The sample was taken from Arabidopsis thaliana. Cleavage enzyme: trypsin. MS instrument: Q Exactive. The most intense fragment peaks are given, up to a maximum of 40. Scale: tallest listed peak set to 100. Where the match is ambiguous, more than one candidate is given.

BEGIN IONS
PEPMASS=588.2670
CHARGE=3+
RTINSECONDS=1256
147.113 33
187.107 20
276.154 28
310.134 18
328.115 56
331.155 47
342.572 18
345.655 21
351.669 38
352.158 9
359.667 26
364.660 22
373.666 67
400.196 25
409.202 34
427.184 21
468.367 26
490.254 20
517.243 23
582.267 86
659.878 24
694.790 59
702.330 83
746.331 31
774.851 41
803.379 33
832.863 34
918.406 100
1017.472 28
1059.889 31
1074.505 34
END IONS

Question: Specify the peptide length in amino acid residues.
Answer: Number of residues: 16.

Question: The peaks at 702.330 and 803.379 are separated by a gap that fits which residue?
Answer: A residue mass of 101.048, that of threonine (T), matches the observed gap of 101.049.

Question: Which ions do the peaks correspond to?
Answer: {"y1+": 147.113, "y2+": 276.154, "y4+": 490.254, "y6+": 702.330, "y6++": 351.669, "y7+": 803.379, "y8+": 918.406, "y9+": 1017.472, "y10+": 1074.505, "y14++": 774.851, "b3+": 352.158, "b7+": 746.331, "b7++": 373.666, "b13++": 694.790, "b7-H2O++": 364.660, "a2+": 187.107, "parent-H2O+++": 582.267, "internal PDD": 328.115, "internal PDDV": 427.184}

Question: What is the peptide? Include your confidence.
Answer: VDHEAHGVDTPDDVEK (firm, 99%)

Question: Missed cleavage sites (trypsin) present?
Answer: It has none.